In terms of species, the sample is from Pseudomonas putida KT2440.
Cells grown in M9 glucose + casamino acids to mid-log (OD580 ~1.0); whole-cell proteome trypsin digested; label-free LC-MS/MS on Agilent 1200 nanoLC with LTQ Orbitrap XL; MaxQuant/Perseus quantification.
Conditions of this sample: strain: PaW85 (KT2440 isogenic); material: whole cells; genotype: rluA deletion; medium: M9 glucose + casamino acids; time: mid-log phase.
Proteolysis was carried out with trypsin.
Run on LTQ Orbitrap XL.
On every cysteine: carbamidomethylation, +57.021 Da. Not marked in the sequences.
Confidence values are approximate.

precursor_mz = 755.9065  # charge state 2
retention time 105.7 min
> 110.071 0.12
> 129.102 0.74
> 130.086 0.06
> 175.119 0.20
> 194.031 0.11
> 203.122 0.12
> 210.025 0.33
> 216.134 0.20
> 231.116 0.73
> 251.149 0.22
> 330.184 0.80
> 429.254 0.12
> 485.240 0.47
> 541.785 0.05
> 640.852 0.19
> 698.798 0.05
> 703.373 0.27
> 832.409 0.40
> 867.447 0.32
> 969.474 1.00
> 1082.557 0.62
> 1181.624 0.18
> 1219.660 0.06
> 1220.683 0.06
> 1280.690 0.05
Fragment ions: 110.071 -> imm(H), 175.119 -> y1, 203.122 -> a2, 231.116 -> b2, 251.149 -> internal LH, 330.184 -> b3, 429.254 -> b4, 485.240 -> y8++, 541.785 -> y9++, 640.852 -> y11++, 703.373 -> y6, 832.409 -> y7, 969.474 -> y8, 1082.557 -> y9, 1181.624 -> y10, 1280.690 -> y11
Best candidate: VMVVLHETGQLER (prob. 0.99)
Modifications: none; Elemental formula: C65H111N19O20S; Monoisotopic mass: 1509.7973 Da; Precursor mass error: +0.7 ppm; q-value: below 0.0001; Precursor neutral mass: 1509.798 Da